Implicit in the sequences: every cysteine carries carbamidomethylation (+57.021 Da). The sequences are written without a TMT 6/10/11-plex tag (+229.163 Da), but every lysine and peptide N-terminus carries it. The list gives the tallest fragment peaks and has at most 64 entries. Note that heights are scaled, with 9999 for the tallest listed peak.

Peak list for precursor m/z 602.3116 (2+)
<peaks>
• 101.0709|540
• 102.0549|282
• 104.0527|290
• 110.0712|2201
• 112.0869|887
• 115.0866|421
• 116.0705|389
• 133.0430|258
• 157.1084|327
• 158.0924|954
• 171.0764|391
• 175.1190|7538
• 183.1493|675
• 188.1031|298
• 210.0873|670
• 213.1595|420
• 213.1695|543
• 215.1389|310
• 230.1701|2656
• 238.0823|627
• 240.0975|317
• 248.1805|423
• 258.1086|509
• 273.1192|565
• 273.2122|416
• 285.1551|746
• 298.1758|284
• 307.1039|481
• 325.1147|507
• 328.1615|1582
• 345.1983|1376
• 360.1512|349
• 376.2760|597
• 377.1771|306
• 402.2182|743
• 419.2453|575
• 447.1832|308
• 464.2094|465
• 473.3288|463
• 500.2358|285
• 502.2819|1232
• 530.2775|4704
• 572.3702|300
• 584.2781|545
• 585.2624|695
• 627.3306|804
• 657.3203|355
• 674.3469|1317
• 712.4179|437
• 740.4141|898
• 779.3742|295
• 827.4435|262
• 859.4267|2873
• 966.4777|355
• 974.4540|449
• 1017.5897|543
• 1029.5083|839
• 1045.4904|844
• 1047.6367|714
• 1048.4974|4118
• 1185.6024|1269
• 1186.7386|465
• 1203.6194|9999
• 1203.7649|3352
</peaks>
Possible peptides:
- DGQPISSDR (confidence 99%)
Calculated monoisotopic mass: 1202.6094 Da; Error: -0.6 ppm; Bond coverage: 7 of 8; Protein match: Papilin (PAPLN, O95428); Neutral mass: 1202.609 Da
Peaks accounted for:
101.07 → Q immonium
112.09 → R-NH3 immonium
157.11 → y1-H2O
158.09 → y1-NH3
175.12 → y1
230.17 → cleaved tag
273.12 → y2-NH3
298.18 → int. PIS
345.20 → b1
360.15 → y3-NH3
377.18 → y3
402.22 → b2
447.18 → y4-NH3
464.21 → y4
500.24 → int. PISSD
502.28 → a3
530.28 → b3
627.33 → b4
657.32 → y6-NH3
674.35 → y6
712.42 → a5
740.41 → b5
827.44 → b6
859.43 → y8
1029.51 → b8
1203.62 → precursor

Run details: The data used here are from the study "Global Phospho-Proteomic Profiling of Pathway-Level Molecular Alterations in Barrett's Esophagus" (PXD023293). Sample origin: Homo sapiens. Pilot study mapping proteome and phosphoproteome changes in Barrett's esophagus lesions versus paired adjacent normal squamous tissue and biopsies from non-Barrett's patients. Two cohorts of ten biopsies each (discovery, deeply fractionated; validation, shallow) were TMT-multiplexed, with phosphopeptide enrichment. Experimental condition: material: esophageal biopsy; multiplexed: Barrett's esophagus, paired adjacent normal and non-Barrett's control biopsies. Proteolysis: trypsin. MS used: Q Exactive HF-X. Peaks come from MaxQuant's processed lists, in which most multiply charged fragments are given as 1+.